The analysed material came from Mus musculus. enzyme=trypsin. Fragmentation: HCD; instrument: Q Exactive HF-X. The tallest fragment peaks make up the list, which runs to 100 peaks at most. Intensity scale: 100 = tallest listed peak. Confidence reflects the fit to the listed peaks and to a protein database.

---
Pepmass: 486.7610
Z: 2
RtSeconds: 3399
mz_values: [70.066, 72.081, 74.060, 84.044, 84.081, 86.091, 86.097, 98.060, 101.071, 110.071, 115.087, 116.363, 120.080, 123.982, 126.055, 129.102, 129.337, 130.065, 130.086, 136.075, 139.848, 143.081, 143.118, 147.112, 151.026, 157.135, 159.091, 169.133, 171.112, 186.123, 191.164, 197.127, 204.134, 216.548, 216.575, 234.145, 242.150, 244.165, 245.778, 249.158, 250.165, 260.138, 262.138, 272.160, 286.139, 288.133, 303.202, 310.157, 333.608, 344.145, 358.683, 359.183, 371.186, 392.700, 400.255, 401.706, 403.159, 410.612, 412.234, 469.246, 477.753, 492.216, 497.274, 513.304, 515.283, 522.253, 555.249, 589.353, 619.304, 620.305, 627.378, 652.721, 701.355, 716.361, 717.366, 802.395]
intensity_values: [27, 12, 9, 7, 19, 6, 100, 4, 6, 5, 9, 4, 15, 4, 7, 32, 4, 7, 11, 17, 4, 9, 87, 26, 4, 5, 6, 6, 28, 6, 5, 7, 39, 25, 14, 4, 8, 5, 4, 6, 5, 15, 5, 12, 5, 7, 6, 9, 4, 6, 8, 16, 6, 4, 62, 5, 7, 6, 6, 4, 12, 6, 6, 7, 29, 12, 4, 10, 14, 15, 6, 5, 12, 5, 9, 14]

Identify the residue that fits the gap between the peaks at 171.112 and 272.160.
The residue matching the gap of 101.048 is threonine (T), residue mass 101.048.

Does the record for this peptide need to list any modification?
Negative.

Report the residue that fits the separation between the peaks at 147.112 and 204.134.
The peaks are 57.022 apart, matching glycine (G) with residue mass 57.021.

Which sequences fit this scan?
1) GLTWDPVGK: confident

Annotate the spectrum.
[(70.066, "immonium P"), (72.081, "immonium V"), (74.060, "immonium T"), (84.081, "immonium K-NH3"), (86.097, "immonium L/I"), (129.102, "y1-H2O"), (130.086, "y1-NH3"), (143.118, "a2"), (147.112, "y1"), (159.091, "immonium W"), (169.133, "internal-PV-CO"), (171.112, "b2"), (186.123, "y2-H2O"), (197.127, "internal-PV"), (204.134, "y2"), (244.165, "a3"), (260.138, "internal-TW-CO"), (272.160, "b3"), (288.133, "internal-TW"), (303.202, "y3"), (392.700, "y7-H2O++"), (400.255, "y4"), (401.706, "y7++"), (403.159, "internal-TWD"), (477.753, "precursor-H2O++"), (497.274, "y5-H2O"), (515.283, "y5"), (555.249, "b5-H2O"), (701.355, "y6")]